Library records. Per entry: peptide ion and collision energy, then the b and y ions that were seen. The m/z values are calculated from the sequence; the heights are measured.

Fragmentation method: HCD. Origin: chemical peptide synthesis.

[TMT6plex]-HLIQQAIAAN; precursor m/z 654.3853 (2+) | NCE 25
133.061	80 y1
204.098	60 y2
275.135	70 y3
388.219	20 y4
425.261	250 b5^2+
460.779	999 b6^2+
480.313	10 b2
517.321	340 b7^2+
552.840	350 b8^2+
588.359	50 b9^2+
593.397	30 b3
721.456	20 b4
849.514	10 b5
920.552	40 b6
1033.636	40 b7
1104.673	20 b8

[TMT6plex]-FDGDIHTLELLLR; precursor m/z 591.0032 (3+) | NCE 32
175.119	100 y1
288.203	30 y2
377.239	10 b1
401.287	30 y3
457.732	280 b6^2+
492.266	80 b2
497.806	250 y8^2+
508.256	220 b7^2+
514.371	110 y4
549.287	20 b3
554.348	220 y9^2+
564.798	30 b8^2+
629.319	140 b9^2+
640.372	20 y11^2+
643.414	210 y5
664.314	999 b4
685.861	70 b10^2+
742.403	20 b11^2+
756.498	350 y6
777.398	490 b5
798.945	10 b12^2+
857.545	679 y7
914.457	20 b6
994.604	50 y8

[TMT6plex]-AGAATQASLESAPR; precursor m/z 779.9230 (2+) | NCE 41
175.119	452 y1
272.172	558 y2
301.207	494 b1
343.209	231 y3
358.229	558 b2
429.266	715 b3
430.241	999 y4
500.303	725 b4
559.283	147 y5
601.351	494 b5
672.367	137 y6
729.409	610 b6
759.400	200 y7
800.446	442 b7
830.437	221 y8
887.478	547 b8
958.495	147 y9
1000.562	126 b9
1059.543	200 y10
1129.605	158 b10
1130.580	252 y11
1201.617	95 y12
1216.637	95 b11
1258.639	326 y13
1287.674	32 b12

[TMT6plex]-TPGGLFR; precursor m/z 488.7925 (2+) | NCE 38
175.119	999 y1
322.187	70 y2
323.687	70 y6^2+
331.218	859 b1
435.271	10 y3
485.292	60 b3
492.293	40 y4
542.314	500 b4
549.314	90 y5
646.367	899 y6
655.398	519 b5
802.466	110 b6

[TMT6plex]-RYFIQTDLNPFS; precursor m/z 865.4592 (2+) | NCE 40
253.118	150 y2
350.171	150 y3
386.271	130 b1
519.800	40 b6^2+
577.314	999 b7^2+
633.856	90 b8^2+
690.877	150 b9^2+
696.403	60 b3
809.487	80 b4
1153.620	260 b7
1380.747	80 b9

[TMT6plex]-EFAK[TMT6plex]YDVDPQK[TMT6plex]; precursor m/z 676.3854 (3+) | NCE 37
301.197	30 y3^2+
359.213	110 b1
376.276	180 y1
467.792	60 b4^2+
504.334	50 y2
506.281	50 b2
549.323	50 b5^2+
577.318	50 b3
601.387	999 y3
606.837	519 b6^2+
656.371	50 b7^2+
713.885	779 b8^2+
716.414	60 y4
725.919	20 y8^2+
761.438	20 y9^2+
815.482	90 y5
826.440	20 b10^2+
834.972	40 y10^2+
930.509	30 y6
934.576	20 b4
1093.573	30 y7
1212.667	40 b6
1311.735	10 b7
1426.762	70 b8

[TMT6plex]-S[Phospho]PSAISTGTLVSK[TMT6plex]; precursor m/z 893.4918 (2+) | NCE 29
376.276	220 y1
397.169	999 b1
463.308	400 y2
562.376	180 y3
581.253	10 b3
652.290	60 b4
675.460	90 y4
695.411	40 y12^2+
765.375	170 b5
776.508	50 y5
833.529	170 y6
934.577	130 y7
1010.476	10 b8
1021.609	310 y8
1134.693	130 y9
1205.730	60 y10
1292.762	20 y11
1323.676	20 b11
1389.815	480 y12

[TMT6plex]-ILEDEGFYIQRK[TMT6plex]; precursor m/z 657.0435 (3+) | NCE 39
266.692	30 y2^2+
330.721	50 y3^2+
343.254	559 b1
376.276	490 y1
387.263	60 y4^2+
456.338	210 b2
468.795	60 y5^2+
532.377	40 y2
542.329	40 y6^2+
570.840	539 y7^2+
585.381	190 b3
635.361	999 y8^2+
660.435	70 y3
692.875	220 y9^2+
700.408	619 b4
757.396	160 y10^2+
773.519	50 y4
797.427	50 b11^2+
813.938	549 y11^2+
829.450	170 b5
886.472	410 b6
936.583	60 y5
1033.540	280 b7
1083.651	20 y6
1140.673	50 y7
1196.604	90 b8
1309.688	30 b9
1384.742	30 y9
1513.785	20 y10

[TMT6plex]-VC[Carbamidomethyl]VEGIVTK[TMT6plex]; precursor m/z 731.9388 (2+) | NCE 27
329.239	999 b1
376.276	809 y1
477.323	589 y2
489.269	370 b2
576.392	649 y3
588.338	480 b3
689.476	190 y4
717.380	769 b4
746.497	949 y5
875.540	470 y6
887.486	460 b6
974.608	220 y7
986.554	370 b7
1087.602	190 b8
1134.639	639 y8

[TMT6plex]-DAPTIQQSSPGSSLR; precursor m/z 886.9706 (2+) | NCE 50
175.119	300 y1
288.203	50 y2
345.197	999 b1
375.235	20 y3
416.234	290 b2
462.267	20 y4
513.287	110 b3
519.289	10 y5
614.335	230 b4
616.341	70 y6
703.373	20 y7
727.419	50 b5
790.405	20 y8
855.477	20 b6

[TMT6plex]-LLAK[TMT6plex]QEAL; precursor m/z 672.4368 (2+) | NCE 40
132.102	50 y1
203.139	30 y2
343.254	999 b1
442.820	340 b4^2+
456.338	589 b2
460.240	30 y4
506.850	340 b5^2+
527.375	420 b3
571.371	759 b6^2+
606.889	260 b7^2+
817.498	300 y5
888.535	370 y6
1001.619	400 y7

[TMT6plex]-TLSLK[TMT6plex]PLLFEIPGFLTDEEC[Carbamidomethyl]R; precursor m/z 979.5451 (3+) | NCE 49
175.119	430 y1
331.218	789 b1
335.150	609 y2
444.302	579 b2
464.192	170 y3
501.342	579 b5^2+
531.334	999 b3
549.868	70 b6^2+
593.235	460 y4
606.410	280 b7^2+
644.418	280 b4
662.952	100 b8^2+
708.262	60 y5
736.486	40 b9^2+
809.309	100 y6
922.393	40 y7
1001.676	120 b5
1126.483	50 y9
1223.536	90 y10
1336.620	30 y11